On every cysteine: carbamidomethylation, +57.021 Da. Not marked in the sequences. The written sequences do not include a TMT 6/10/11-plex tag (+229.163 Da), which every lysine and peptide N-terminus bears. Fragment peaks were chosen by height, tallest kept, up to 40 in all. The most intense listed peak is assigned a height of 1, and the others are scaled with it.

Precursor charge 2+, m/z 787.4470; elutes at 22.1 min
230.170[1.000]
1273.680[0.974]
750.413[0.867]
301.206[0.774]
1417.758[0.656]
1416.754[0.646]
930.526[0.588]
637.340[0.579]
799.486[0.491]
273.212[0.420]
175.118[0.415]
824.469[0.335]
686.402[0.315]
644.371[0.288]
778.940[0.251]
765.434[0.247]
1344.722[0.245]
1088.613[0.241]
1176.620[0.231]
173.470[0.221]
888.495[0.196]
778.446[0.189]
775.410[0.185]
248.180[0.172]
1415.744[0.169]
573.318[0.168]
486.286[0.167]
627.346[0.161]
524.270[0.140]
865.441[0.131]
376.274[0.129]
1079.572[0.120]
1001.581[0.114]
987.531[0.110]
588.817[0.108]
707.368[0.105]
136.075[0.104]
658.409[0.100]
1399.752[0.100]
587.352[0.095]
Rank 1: AGQSILMPGTTIR [almost certain, 99%]
Precursor error: -4.2 ppm; Explained intensity: 56%; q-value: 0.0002; Taxon: Chaetomium thermophilum; Stretches of unproven order: G2-Q3, P8-I12
Explained peaks: 175.118 (y1+), 230.170 (whole tag), 273.212 (a1+), 301.206 (b1+), 486.286 (b3+), 573.318 (b4+), 627.346 (y6-NH3+), 644.371 (y6+), 658.409 (a5+), 686.402 (b5+), 775.410 (y7+), 778.446 (prec-H2O++), 778.940 (prec-NH3++), 799.486 (b6+), 888.495 (y8+), 930.526 (b7+), 1001.581 (y9+), 1088.613 (y10+), 1273.680 (y12+)

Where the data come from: The sample analysed here came from Thermochaetoides thermophila. Recorded for this sample: strain: CGMCC 3.17990; material: mycelium; medium: CCM medium; time: 3 days growth; temperature: 30, 50 and 55 °C mixed in one TMT set; fraction: 10. Proteins were subjected to digestion with trypsin. Fragmentation: HCD; instrument: Q Exactive Plus.